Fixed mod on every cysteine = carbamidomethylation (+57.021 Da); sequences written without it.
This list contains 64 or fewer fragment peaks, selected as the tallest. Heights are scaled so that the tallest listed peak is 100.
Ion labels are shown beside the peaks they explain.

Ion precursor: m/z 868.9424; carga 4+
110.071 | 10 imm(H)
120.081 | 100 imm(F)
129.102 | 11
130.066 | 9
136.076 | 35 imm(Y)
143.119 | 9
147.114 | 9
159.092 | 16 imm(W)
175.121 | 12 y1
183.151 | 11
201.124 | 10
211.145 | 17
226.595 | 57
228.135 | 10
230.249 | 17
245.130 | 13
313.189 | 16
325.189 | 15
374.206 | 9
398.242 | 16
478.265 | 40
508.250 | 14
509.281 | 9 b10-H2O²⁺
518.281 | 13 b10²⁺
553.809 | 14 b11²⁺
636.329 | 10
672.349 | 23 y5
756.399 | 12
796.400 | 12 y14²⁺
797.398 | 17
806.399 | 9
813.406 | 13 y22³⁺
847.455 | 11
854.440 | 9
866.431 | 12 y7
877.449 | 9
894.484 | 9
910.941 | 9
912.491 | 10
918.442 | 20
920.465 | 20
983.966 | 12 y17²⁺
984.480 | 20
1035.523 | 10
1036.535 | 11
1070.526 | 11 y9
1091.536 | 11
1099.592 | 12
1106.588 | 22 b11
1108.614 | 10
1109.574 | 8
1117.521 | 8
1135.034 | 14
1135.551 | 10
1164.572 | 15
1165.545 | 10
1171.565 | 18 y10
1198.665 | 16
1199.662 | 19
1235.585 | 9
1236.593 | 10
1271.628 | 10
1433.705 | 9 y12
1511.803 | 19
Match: APHPLTGLTFAVSDVFDITGYVTGFGHPDWVR (probable)
Modified residues: none
Molecular formula: C163H234N40O45
Precursor mass error: +4.4 ppm
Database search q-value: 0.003
Observed mass: 3471.740 Da

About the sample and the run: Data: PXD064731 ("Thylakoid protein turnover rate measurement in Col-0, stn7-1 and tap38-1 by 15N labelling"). Taxon: Arabidopsis thaliana. Experimental condition: strain: Col-0; genotype: wild type; treatment: 15N metabolic labelling. Proteins were subjected to digestion with trypsin. Spectra from Orbitrap Exploris 240, fragmentation method HCD.